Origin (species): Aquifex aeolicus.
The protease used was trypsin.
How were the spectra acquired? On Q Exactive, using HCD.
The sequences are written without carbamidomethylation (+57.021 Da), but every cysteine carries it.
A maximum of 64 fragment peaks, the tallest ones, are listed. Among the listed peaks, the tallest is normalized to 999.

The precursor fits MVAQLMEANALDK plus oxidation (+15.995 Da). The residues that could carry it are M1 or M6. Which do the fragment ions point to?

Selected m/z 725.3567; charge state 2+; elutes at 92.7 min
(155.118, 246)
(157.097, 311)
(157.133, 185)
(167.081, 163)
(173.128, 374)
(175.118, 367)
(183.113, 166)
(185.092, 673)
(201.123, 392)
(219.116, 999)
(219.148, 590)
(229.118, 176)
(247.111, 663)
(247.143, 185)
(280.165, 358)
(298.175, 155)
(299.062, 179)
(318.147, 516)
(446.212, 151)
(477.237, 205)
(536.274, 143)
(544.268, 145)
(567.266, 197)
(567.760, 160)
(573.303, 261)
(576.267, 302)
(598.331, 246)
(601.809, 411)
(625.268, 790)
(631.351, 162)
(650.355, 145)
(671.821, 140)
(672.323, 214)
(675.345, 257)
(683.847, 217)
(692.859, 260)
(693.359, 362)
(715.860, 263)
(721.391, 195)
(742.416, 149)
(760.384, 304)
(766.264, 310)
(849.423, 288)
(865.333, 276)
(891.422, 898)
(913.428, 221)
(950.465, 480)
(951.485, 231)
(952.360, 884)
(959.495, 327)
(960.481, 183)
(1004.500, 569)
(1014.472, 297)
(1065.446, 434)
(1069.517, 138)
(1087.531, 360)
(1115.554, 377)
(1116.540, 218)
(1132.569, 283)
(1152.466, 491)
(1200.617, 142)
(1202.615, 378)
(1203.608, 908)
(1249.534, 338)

M1, not M6, is consistent with b2 at 247.111, y8 at 891.422 and y11 at 1203.608. M1 bears the modification, and the peptide is M(ox)VAQLMEANALDK.

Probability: 0.99
Assigned peaks: 219.12 is a2 | 1203.61 is y11 | 891.42 is y8 | 247.11 is b2 | 1004.50 is y9 | 318.15 is b3 | 1115.55 is y10-NH3 | 693.36 is parent-CH4SO²⁺ | 760.38 is y7 | 1132.57 is y10 | 672.32 is b6-H2O | 183.11 is b2-CH4SO | 631.35 is y6 | 446.21 is b4